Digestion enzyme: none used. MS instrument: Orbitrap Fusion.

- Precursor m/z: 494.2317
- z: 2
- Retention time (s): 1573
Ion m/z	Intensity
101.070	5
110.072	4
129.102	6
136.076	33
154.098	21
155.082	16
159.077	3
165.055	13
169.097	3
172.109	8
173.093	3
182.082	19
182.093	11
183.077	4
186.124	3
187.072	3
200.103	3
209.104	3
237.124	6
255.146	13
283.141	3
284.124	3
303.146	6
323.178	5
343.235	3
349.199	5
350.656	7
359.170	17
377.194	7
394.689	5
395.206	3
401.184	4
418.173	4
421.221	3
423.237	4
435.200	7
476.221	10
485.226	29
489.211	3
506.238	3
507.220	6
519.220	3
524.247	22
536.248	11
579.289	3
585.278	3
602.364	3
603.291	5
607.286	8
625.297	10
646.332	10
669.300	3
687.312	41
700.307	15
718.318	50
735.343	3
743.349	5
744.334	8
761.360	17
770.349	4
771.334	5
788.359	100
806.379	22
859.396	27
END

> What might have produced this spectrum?
1) QATYRDAY [99%]

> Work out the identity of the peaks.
{"y6": 788.359, "b6-NH3": 718.318, "y5": 687.312, "Y immonium": 136.076, "prec-H2O++": 485.226, "y7": 859.396, "y4": 524.247, "b7": 806.379, "y1": 182.082, "b6-H2O++": 359.170, "int AT-H2O": 155.082, "int TYRD": 536.248, "b2-H2O": 182.093, "a2": 172.109, "int YRD": 435.200, "y4-NH3": 507.220, "b5-NH3": 603.291, "y6-NH3": 771.334, "a1": 101.070, "b2-NH3": 183.077, "y6-H2O": 770.349, "b3-NH3": 284.124, "int AT": 173.093, "y4-H2O": 506.238, "y5-H2O": 669.300, "int TYR": 421.221, "b6": 735.343, "int DA": 187.072, "b3-H2O": 283.141, "b2": 200.103, "int DA-CO": 159.077}

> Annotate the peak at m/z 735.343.
The ion at m/z 735.343 is b6, corresponding to the first 6 residues (QATYRD), charge 1+.

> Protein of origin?
Proteasome subunit beta type-5 (PSMB5, P28074), residues 221 to 228.

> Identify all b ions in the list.
b2, b6 and b7.

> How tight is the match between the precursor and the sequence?
m/z (calc) = 494.2302; error = +3.1 ppm.